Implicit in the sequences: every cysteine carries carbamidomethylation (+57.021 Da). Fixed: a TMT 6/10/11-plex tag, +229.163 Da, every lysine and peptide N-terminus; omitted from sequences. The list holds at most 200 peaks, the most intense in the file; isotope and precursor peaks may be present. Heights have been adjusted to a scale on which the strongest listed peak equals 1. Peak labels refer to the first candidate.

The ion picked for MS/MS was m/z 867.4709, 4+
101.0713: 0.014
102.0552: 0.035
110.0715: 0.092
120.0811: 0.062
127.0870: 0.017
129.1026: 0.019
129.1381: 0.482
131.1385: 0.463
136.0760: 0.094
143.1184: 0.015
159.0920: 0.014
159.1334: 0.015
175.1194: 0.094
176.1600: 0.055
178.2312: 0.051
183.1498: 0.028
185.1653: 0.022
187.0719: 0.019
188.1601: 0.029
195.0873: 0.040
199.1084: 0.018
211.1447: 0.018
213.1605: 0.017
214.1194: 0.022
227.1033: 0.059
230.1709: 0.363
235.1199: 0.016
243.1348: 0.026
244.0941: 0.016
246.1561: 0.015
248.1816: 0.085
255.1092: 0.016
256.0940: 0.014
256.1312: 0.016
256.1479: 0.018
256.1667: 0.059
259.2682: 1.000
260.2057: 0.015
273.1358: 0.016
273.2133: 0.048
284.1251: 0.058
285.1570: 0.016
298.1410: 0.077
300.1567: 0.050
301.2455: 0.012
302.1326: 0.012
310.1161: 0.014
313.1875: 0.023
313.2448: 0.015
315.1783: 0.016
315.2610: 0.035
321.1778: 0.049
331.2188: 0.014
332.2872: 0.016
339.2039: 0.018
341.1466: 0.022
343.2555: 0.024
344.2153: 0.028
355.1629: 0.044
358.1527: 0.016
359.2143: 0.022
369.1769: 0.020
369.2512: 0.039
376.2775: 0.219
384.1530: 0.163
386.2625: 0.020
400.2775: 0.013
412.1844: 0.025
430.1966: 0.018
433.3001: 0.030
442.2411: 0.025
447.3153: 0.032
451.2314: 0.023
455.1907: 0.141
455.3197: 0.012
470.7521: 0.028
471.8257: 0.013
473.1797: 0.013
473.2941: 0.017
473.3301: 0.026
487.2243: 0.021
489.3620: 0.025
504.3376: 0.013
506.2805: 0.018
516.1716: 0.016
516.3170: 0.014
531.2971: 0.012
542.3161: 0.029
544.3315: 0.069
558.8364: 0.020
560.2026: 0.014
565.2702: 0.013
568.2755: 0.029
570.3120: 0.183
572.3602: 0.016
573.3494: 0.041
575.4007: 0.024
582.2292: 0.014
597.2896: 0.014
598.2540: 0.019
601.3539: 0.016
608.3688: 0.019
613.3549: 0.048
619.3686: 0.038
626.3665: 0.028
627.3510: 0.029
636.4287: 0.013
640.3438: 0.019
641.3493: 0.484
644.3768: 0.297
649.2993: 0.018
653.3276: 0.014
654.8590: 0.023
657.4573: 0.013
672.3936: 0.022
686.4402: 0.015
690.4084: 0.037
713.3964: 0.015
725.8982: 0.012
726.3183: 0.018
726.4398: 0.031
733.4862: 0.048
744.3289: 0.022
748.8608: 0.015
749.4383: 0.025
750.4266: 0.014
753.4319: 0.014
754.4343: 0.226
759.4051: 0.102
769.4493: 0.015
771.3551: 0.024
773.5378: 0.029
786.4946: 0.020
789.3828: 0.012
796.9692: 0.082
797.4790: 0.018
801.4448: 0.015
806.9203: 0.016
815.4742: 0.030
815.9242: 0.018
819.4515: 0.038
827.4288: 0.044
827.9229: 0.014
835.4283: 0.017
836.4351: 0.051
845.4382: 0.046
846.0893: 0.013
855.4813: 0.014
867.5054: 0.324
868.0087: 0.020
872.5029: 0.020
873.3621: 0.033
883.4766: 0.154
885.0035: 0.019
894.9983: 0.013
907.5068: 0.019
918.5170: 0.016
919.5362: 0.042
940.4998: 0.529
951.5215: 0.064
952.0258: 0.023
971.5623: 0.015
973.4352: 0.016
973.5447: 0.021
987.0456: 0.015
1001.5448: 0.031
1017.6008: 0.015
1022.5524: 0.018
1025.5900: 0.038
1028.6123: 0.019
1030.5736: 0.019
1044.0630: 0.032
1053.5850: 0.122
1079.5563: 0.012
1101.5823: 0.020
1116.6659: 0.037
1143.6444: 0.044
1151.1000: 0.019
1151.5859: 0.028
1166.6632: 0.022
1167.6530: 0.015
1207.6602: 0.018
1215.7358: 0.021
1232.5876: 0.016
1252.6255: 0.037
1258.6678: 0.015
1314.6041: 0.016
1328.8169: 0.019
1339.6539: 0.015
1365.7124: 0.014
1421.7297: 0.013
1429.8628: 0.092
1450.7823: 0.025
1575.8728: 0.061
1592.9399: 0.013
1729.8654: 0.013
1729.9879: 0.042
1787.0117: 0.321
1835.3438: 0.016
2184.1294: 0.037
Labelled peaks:
101.0713	imm. Q
102.0552	imm. E
110.0715	imm. H
129.1381	reporter ion
131.1385	reporter ion
136.0760	imm. Y
175.1194	y(1)
185.1653	int(LV-CO)
187.0719	int(EG)
195.0873	int(GH)
199.1084	int(PE-CO)
213.1605	int(LV)
227.1033	int(PE)
230.1709	tag ion
243.1348	int(IE)
244.0941	int(N[+0.9840]Q)
284.1251	int(GPE)
298.1410	int(PEA)
300.1567	int(IEG)
310.1161	int(DGH)
344.2153	b(2)
355.1629	int(GPEA)
358.1527	int(GHY)
473.1797	int(DGHY)
473.2941	int(KN[+0.9840])
516.3170	y(4)
542.3161	a(4)
558.8364	y(7)++
570.3120	b(4)
572.3602	int(VKN[+0.9840])
597.2896	int(PEAIEG)
601.3539	int(KN[+0.9840]Q)
608.3688	y(8)++
613.3549	a(5)
626.3665	y(5)-H2O
627.3510	y(5)-NH3
641.3493	b(5)
644.3768	y(5)
726.4398	a(6)
754.4343	b(6)
759.4051	y(6)
796.9692	y(11)++
855.4813	a(7)
883.4766	b(7)
885.0035	y(13)-H2O++
940.4998	b(8)
951.5215	y(14)++
952.0258	y(14)++ isotope
987.0456	y(15)++
1025.5900	a(9)
1044.0630	y(16)++
1053.5850	b(9)
1101.5823	y(17)++
1116.6659	y(7)
1166.6632	b(10)
1207.6602	y(19)++
1215.7358	y(8)
1328.8169	y(9)
1429.8628	y(10)
1592.9399	y(11)
1729.9879	y(12)
1787.0117	y(13)
2184.1294	y(17)-H2O
Putative peptide: GGPEAIEGILVDNADGHYTIVKN[+0.9840]QEVLR (99%)
Mods: deamidation on N23
Elemental formula: C147[13C]8H250N38[15N]2O49
Calculated mass: 3465.8509 Da
Error: +1.0 ppm
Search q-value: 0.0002
Source protein: Spore coat protein B (cotB, P07789)
Protein positions: 185-212
Neutral mass: 3465.854 Da
Order not fixed by the main ion series: G1-G2, P3-E4, E25-L27

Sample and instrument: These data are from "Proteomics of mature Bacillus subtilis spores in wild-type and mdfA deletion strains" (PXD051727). Sample from Bacillus subtilis PY79. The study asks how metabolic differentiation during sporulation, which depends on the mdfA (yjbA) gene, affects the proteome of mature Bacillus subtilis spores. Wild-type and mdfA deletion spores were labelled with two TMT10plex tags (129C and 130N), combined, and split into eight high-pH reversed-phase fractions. The sample: strain: PY79; material: mature spores; extract: high pH reversed-phase peptide fraction; fraction: 3. Peptides were generated by digestion with trypsin. The instrument was Orbitrap Fusion.